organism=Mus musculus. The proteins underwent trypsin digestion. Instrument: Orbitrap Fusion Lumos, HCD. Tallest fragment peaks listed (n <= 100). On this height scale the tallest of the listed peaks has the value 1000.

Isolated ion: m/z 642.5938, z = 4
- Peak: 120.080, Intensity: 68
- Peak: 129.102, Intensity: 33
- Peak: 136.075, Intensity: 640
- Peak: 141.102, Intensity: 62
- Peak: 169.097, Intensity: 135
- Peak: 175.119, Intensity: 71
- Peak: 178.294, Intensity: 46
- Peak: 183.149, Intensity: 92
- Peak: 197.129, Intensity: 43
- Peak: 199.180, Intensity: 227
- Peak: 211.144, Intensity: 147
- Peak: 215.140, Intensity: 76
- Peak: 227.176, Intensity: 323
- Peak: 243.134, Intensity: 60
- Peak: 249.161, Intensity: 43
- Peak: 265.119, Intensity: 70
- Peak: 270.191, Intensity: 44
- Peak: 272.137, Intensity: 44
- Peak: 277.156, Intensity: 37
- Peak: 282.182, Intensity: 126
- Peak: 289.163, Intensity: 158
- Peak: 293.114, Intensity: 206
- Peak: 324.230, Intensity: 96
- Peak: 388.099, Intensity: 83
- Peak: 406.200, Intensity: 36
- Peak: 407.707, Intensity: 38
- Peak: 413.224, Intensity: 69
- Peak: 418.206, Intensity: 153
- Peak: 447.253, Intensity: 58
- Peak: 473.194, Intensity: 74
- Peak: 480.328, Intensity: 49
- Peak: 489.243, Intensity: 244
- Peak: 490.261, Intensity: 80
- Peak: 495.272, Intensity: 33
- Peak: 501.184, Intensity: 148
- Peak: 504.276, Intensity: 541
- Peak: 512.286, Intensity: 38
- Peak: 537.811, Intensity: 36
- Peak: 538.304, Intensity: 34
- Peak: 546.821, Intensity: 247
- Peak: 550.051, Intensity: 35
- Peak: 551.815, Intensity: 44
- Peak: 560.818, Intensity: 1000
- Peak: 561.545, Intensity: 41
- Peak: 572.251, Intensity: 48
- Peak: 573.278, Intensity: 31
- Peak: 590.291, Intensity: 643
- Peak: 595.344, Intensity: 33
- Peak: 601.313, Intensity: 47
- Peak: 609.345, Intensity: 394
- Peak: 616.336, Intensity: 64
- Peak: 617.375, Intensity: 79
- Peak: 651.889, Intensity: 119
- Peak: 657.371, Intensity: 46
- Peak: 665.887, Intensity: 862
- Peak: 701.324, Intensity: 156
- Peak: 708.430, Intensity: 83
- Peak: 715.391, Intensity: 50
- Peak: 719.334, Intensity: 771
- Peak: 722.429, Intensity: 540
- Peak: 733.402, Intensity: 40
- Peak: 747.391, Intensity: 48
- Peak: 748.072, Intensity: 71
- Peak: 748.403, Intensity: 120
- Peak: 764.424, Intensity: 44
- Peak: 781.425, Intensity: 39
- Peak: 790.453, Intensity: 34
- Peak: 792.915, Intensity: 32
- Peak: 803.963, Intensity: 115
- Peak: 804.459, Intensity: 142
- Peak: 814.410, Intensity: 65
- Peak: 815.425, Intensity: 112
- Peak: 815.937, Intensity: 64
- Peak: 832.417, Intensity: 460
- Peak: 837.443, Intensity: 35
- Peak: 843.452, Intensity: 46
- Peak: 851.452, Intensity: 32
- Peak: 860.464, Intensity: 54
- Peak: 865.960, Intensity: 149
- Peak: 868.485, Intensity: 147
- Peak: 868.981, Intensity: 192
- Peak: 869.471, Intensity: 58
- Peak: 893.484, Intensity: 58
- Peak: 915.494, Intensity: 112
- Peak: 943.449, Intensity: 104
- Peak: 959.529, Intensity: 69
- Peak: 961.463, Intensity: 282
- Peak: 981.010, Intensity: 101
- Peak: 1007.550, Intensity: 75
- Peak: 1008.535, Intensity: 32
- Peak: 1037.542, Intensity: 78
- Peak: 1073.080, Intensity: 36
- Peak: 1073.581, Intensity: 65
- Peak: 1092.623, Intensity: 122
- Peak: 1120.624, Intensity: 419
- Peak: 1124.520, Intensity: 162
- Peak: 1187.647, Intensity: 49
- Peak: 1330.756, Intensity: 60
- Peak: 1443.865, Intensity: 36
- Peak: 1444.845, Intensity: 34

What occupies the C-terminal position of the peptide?
That is arginine (R).

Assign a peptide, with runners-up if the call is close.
{"RIPLHFENIPLLYEIETAENR": "99%"}

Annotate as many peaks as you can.
- b_9(2+), 560.818
- b_11(2+), 665.887
- y_6, 719.334
- y_5, 590.291
- Imm-Y, 136.075
- b_8(2+), 504.276
- b_12(2+), 722.429
- y_7, 832.417
- b_9, 1120.624
- b_10(2+), 609.345
- internal LL, 227.176
- y_8, 961.463
- y_4, 489.243
- internal LL-CO, 199.180
- internal YE, 293.114
- b_14(2+) iso1, 868.981
- y_9, 1124.520
- y_2, 289.163
- y_6-H2O, 701.324
- y_3, 418.206
- b_14(2+), 868.485
- internal IP, 211.144
- b_13(2+) iso1, 804.459
- b_13(2+), 803.963
- y_8-H2O, 943.449
- internal IPL, 324.230
- internal IP-CO, 183.149
- internal EI-CO, 215.140
- b_8, 1007.550
- y_1, 175.119
- internal YE-CO, 265.119
- Imm-F, 120.080
- y_7-H2O, 814.410
- internal PLLYE, 616.336
- b_11, 1330.756
- internal EI, 243.134
- b_7(2+), 447.253
- b_4, 480.328
- b_11-NH3(2+), 657.371
- b_2, 270.191
- b_9-H2O(2+), 551.815
- y_2-NH3, 272.137
- internal LY-CO, 249.161
- y_7-H2O(2+), 407.707
- internal LY, 277.156
- b_12, 1443.865
- internal LYE, 406.200
- b_8-H2O(2+), 495.272

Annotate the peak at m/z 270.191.
mz=270.191; ion=b_2; description=the first 2 residues (RI), charge 1+

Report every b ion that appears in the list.
b2, b4, b7, b8, b9, b10, b11, b12, b13 and b14.